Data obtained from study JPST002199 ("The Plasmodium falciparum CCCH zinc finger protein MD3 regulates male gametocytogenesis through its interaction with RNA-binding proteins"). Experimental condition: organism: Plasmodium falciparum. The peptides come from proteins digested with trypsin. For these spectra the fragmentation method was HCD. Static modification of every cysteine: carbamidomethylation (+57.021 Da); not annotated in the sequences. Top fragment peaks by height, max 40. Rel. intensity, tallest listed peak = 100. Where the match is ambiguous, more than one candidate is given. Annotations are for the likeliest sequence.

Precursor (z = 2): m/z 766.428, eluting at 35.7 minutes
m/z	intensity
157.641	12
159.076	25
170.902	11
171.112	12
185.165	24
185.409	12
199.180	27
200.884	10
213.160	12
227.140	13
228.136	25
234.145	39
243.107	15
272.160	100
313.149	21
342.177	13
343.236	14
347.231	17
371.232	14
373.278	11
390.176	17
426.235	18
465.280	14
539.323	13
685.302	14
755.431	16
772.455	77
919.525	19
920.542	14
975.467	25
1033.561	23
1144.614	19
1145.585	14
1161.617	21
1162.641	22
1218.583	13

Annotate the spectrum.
[(234.145, "y2+ +SK"), (347.231, "y3+ +I"), (772.455, "y7+"), (919.525, "y8+ +F"), (1033.561, "y9+ +N"), (1161.617, "y10+ +Q"), (159.076, "b2+ +TG"), (272.160, "b3+ +L"), (371.232, "b4+ +V"), (755.431, "y7-NH3+"), (343.236, "a4+"), (171.112, "int. GL"), (185.165, "int. LV-CO"), (213.160, "int. LV"), (228.136, "int. VQ"), (243.107, "int. QN"), (313.149, "int. PNT"), (342.177, "int. VQN"), (390.176, "int. QNF"), (426.235, "int. PNTI"), (539.323, "int. PNTII")]

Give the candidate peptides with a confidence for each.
{"TGLVQNFPNTIISK": 0.99}

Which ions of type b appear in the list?
b2, b3 and b4.